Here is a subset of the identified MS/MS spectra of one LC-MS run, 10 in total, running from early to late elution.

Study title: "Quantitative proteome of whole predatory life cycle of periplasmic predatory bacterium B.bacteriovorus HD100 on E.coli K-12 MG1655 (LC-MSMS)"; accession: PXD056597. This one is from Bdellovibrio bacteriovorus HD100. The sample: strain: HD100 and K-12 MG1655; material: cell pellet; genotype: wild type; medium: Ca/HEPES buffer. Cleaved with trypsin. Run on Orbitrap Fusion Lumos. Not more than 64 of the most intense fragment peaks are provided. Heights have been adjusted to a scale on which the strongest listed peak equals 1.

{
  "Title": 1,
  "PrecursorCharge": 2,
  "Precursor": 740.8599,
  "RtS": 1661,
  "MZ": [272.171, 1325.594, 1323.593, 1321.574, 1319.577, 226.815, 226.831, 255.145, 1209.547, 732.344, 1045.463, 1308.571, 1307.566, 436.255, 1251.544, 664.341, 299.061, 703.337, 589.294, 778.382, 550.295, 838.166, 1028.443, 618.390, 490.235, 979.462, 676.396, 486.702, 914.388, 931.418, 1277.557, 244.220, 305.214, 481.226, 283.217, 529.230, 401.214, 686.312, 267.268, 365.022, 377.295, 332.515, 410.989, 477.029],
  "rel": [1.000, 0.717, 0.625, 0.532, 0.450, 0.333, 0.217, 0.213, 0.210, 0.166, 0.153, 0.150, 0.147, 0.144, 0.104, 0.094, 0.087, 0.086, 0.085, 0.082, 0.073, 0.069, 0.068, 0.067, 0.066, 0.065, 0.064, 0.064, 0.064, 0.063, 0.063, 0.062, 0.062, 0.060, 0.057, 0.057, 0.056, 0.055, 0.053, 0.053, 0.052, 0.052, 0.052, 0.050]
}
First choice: [+304.2071]-MNNNNSTEPR 99%
Modifications: a TMTpro tag on the N-terminus
Measured neutral mass: 1479.705 Da
Explained peaks: y2 272.171, y3 401.214, y5 589.294, y6 703.337, y8 931.418, y9 1045.463, b1 436.255, b2 550.295, b3 664.341, b4 778.382, b6 979.462, b8 1209.547, y2-NH3 255.145, y6-NH3 686.312, y8-NH3 914.388, y9-NH3 1028.443, p-NH3++ 732.344, intact tag 305.214

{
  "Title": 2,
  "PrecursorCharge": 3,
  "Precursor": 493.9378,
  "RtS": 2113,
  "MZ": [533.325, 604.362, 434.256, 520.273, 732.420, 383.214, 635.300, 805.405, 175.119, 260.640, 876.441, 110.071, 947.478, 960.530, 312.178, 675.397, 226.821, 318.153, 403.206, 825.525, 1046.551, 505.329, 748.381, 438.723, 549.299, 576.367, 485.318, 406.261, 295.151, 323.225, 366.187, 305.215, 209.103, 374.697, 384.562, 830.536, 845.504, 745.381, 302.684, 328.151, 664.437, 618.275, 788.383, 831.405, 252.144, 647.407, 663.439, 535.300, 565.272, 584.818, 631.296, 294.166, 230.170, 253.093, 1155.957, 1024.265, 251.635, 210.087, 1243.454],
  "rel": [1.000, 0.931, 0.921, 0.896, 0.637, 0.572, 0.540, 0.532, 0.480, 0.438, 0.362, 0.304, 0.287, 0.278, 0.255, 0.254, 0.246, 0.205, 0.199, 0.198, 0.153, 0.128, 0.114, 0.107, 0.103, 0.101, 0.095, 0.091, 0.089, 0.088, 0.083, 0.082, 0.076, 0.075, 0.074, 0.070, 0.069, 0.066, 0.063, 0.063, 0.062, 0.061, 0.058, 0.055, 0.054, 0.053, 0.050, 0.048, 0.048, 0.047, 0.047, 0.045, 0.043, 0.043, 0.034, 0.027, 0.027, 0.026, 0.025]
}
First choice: [+304.2071]-EVAAGLDHAHR 99%
Modifications: a TMTpro tag on the N-terminus
Measured neutral mass: 1478.792 Da
Explained peaks: y1 175.119, y2 312.178, y3 383.214, y4 520.273, y4++ 260.640, y5 635.300, y5++ 318.153, y6 748.381, y6++ 374.697, y7 805.405, y7++ 403.206, y8 876.441, y8++ 438.723, y9 947.478, y10 1046.551, b1 434.256, b2 533.325, b3 604.362, b4 675.397, b5 732.420, b6 845.504, b7 960.530, b8++ 549.299, b9++ 584.818, y2-H2O 294.166, y2-NH3 295.151, y3-NH3 366.187, y5-NH3 618.275, y7-NH3 788.383, a1 406.261, a2 505.329, a3 576.367, a4 647.407, internal HA 209.103, internal DH 253.093, immonium H 110.071, intact tag 305.215

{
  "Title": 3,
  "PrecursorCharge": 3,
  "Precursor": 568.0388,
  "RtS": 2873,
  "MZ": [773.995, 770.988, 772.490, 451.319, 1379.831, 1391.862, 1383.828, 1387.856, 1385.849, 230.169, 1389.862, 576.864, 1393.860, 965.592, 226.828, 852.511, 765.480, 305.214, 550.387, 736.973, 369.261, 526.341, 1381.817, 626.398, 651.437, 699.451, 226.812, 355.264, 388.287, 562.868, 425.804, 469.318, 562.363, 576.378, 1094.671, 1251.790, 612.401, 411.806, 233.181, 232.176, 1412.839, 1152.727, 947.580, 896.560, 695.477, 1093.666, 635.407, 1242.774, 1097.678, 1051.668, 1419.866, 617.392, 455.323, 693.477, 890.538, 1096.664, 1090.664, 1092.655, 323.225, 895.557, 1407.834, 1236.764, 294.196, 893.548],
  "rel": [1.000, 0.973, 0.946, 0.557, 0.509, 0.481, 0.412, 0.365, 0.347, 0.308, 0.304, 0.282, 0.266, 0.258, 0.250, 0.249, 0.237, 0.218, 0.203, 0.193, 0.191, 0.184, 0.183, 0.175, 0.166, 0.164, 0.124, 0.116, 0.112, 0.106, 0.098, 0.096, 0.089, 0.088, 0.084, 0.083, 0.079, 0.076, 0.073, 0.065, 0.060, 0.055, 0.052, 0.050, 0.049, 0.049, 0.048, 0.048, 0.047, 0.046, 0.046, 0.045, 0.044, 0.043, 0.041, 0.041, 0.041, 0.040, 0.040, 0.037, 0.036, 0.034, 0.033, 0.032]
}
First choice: [+304.2071]-K[+304.2071]LSNTVK[+304.2071] 99%
Modifications: a TMTpro tag on the N-terminus, a TMTpro tag on K1 and a TMTpro tag on K7
Measured neutral mass: 1701.095 Da
Explained peaks: y1 451.319, y2 550.387, y3 651.437, y4 765.480, y5 852.511, y6 965.592, b1++ 369.261, b2++ 425.804, b3++ 469.318, b4 1051.668, b4++ 526.341, b5 1152.727, b5++ 576.864, b6 1251.790, b6++ 626.398, y6-H2O 947.580, b6-H2O++ 617.392, p-NH3+++ 562.363, intact tag 305.214

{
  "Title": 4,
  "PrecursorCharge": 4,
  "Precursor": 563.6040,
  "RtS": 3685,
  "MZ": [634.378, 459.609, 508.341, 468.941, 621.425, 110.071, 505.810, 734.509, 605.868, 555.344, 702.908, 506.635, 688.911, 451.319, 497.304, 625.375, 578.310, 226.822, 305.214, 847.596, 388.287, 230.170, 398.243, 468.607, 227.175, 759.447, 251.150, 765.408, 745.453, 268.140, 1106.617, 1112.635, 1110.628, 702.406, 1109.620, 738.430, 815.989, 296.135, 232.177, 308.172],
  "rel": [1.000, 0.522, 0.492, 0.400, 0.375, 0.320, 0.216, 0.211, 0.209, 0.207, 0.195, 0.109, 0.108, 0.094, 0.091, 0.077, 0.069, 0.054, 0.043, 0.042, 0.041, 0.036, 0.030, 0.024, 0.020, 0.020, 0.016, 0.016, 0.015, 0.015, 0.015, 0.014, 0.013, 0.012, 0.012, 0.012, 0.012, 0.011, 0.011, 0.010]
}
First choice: [+304.2071]-TGDK[+304.2071]VTGHLLIGK[+304.2071] 99%
Modifications: a TMTpro tag on the N-terminus, a TMTpro tag on K4 and a TMTpro tag on K13
Measured neutral mass: 2250.387 Da
Explained peaks: y1 451.319, y2 508.341, y3 621.425, y4 734.509, y5 847.596, b3 578.310, b4++ 505.810, b5++ 555.344, b6++ 605.868, b7++ 634.378, b8++ 702.908, b8+++ 468.941, b9++ 759.447, b9+++ 506.635, b10++ 815.989, b7-H2O++ 625.375, internal LL 227.175, internal HL 251.150, internal TGH 296.135, internal GHL 308.172, immonium H 110.071, intact tag 305.214

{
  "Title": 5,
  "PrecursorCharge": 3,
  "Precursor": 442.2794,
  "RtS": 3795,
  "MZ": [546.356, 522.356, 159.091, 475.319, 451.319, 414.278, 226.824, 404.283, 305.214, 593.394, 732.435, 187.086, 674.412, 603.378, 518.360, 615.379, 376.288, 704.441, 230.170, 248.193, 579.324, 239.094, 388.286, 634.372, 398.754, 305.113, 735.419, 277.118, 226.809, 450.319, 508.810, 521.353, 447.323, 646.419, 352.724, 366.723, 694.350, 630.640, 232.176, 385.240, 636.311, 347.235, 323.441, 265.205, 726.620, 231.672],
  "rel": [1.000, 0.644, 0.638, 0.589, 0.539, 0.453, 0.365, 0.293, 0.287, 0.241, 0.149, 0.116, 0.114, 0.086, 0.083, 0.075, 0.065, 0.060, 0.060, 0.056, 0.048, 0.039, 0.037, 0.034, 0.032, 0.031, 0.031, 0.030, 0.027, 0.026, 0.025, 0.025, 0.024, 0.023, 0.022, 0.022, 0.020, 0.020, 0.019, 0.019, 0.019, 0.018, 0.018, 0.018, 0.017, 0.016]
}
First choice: [+304.2071]-VAAWAAK[+304.2071] 99%
Modifications: a TMTpro tag on the N-terminus and a TMTpro tag on K7
Measured neutral mass: 1323.816 Da
Explained peaks: y1 451.319, y2 522.356, y3 593.394, b1 404.283, b2 475.319, b3 546.356, b4 732.435, a1 376.288, a2 447.323, a3 518.360, a4 704.441, immonium W 159.091, intact tag 305.214

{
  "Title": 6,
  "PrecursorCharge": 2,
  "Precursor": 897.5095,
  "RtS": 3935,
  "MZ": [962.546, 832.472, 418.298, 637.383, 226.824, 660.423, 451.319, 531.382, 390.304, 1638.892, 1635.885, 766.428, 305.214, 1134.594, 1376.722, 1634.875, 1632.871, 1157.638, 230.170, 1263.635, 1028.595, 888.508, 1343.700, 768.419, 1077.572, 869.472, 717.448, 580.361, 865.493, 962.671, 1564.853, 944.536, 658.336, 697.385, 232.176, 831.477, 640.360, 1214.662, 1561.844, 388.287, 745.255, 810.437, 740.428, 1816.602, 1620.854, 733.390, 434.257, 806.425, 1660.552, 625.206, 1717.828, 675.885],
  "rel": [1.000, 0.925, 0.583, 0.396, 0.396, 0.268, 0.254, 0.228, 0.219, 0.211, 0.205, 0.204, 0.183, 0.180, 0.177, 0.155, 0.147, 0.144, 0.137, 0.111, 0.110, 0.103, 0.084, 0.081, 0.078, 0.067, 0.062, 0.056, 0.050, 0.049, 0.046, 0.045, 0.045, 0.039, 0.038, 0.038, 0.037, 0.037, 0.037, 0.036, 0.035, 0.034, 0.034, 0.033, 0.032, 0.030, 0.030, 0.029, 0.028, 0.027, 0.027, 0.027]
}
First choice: [+304.2071]-ILEGDPVEGEK[+304.2071] 99%
Modifications: a TMTpro tag on the N-terminus and a TMTpro tag on K11
Measured neutral mass: 1793.004 Da
Explained peaks: y1 451.319, y2 580.361, y3 637.383, y4 766.428, y5 865.493, y6 962.546, y7 1077.572, y8 1134.594, y9 1263.635, y10 1376.722, b1 418.298, b2 531.382, b3 660.423, b4 717.448, b5 832.472, b7 1028.595, b8 1157.638, b9 1214.662, b10 1343.700, y6-H2O 944.536, a1 390.304, p-H2O++ 888.508, intact tag 305.214

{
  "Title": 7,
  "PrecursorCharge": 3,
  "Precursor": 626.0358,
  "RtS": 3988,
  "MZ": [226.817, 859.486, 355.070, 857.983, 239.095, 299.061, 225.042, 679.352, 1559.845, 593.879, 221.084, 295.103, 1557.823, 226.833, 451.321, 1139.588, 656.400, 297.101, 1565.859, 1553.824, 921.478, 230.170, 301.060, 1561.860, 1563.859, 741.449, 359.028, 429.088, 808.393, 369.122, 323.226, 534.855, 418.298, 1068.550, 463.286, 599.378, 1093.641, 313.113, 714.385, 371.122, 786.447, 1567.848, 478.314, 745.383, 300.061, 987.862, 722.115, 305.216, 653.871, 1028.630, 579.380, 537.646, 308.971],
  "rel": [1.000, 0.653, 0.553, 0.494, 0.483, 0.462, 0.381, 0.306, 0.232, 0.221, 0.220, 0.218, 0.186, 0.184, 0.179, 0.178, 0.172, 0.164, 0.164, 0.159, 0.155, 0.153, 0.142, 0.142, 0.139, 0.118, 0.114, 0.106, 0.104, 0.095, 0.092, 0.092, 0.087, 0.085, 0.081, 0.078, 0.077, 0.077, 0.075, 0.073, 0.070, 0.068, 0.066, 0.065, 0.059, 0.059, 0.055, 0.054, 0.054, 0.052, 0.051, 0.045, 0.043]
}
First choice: [+304.2071]-K[+304.2071]AFLEGGLGYGR 90%
Modifications: a TMTpro tag on the N-terminus and a TMTpro tag on K1
Measured neutral mass: 1875.086 Da
Explained peaks: y7 679.352, y8 808.393, y9 921.478, y10 1068.550, y11 1139.588, b3++ 478.314, b4++ 534.855, b5++ 599.378, b7++ 656.400, b9++ 741.449, intact tag 305.216

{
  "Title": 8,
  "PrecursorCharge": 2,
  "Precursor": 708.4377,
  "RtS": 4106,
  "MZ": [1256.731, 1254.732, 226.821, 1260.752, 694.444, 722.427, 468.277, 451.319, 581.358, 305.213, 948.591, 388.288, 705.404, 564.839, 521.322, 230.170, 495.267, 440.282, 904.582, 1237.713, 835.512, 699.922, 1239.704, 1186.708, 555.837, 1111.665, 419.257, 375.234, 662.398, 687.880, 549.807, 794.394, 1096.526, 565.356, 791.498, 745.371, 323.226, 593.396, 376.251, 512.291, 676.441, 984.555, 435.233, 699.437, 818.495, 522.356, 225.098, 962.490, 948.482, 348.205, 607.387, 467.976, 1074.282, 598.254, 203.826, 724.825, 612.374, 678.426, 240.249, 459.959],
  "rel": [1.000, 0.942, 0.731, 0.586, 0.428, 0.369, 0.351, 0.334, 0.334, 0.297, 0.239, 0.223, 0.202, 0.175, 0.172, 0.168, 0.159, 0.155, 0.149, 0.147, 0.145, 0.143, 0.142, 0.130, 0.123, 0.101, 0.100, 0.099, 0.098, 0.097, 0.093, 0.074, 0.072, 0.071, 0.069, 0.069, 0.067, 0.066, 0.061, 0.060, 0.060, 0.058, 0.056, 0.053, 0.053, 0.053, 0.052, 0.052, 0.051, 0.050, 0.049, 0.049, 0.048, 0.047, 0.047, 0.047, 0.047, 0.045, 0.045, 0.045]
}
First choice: [+304.2071]-YILPIHSIR 99%
Modifications: a TMTpro tag on the N-terminus
Measured neutral mass: 1414.861 Da
Explained peaks: y3 375.234, y4 512.291, y6 722.427, y7 835.512, y8 948.591, b1 468.277, b2 581.358, b3 694.444, b4 791.498, b5 904.582, b6++ 521.322, b7++ 564.839, y4-NH3 495.267, y6-NH3 705.404, y7-NH3 818.495, b3-H2O 676.441, b7-H2O++ 555.837, b8-H2O++ 612.374, a1 440.282, p-H2O++ 699.437, p-NH3++ 699.922, internal PIHS 435.233, intact tag 305.213

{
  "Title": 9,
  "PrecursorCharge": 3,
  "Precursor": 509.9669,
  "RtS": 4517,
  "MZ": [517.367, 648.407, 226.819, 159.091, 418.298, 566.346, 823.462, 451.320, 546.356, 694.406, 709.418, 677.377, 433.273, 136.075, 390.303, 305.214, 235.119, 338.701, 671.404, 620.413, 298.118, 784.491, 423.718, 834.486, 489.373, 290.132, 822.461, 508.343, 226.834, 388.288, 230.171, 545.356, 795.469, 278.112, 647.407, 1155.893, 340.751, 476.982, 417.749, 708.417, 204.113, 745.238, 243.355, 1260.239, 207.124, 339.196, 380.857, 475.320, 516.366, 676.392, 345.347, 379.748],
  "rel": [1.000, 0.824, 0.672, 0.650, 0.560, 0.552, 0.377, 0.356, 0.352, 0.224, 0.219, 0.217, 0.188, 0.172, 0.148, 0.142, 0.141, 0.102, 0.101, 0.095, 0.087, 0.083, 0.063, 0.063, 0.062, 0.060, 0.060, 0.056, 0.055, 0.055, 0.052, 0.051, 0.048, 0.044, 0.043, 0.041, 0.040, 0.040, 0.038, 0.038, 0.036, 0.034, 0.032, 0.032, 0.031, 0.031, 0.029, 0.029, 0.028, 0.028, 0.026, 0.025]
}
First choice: [+304.2071]-LVMWQDK[+304.2071] 99%
Modifications: a TMTpro tag on the N-terminus and a TMTpro tag on K7
Measured neutral mass: 1526.879 Da
Explained peaks: y1 451.320, y2 566.346, y3 694.406, b1 418.298, b2 517.367, b3 648.407, b4 834.486, y3-H2O 676.392, y3-NH3 677.377, y3-H2O++ 338.701, y3-NH3++ 339.196, a1 390.303, a2 489.373, a3 620.413, immonium W 159.091, intact tag 305.214

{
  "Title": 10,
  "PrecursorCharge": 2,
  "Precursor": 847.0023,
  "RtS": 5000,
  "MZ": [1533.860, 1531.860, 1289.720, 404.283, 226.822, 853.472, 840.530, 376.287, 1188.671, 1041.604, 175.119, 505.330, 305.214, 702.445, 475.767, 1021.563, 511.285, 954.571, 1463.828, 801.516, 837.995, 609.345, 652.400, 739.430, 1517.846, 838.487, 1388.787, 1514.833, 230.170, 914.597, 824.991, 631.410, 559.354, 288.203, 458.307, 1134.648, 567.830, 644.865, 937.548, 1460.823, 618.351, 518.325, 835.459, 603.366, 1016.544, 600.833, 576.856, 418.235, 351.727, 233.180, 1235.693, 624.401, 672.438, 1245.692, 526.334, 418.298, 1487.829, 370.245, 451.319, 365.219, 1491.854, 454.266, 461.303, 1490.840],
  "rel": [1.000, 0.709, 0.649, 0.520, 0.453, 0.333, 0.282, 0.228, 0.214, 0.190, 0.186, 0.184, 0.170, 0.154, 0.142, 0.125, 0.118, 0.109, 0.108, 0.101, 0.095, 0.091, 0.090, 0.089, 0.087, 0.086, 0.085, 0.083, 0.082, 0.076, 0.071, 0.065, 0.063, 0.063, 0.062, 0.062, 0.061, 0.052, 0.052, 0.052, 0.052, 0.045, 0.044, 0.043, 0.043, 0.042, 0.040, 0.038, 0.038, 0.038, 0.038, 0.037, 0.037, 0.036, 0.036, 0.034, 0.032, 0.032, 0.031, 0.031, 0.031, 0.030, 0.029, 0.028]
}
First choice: [+304.2071]-VTFSNPAITALVR 99%
Modifications: a TMTpro tag on the N-terminus
Measured neutral mass: 1691.990 Da
Explained peaks: y1 175.119, y4 458.307, y5 559.354, y6 672.438, y8 840.530, y9 954.571, y10 1041.604, y11 1188.671, y12 1289.720, b1 404.283, b2 505.330, b3 652.400, b4 739.430, b5 853.472, b7 1021.563, b8 1134.648, b9 1235.693, y3-NH3 370.245, y9-NH3 937.548, b5-H2O 835.459, a1 376.287, a3 624.401, p-H2O++ 837.995, p-NH3++ 838.487, internal PAITA 454.266, intact tag 305.214
Likely interfering peptide: [+304.2071]-AAAIAVIHTAMPAGDVWTIDQNK[+304.2071]DLR, 4+, precursor 847.22. Ions: y2 288.203, b3 518.325, b4 631.410, b5 702.445, b6 801.516, b7 914.597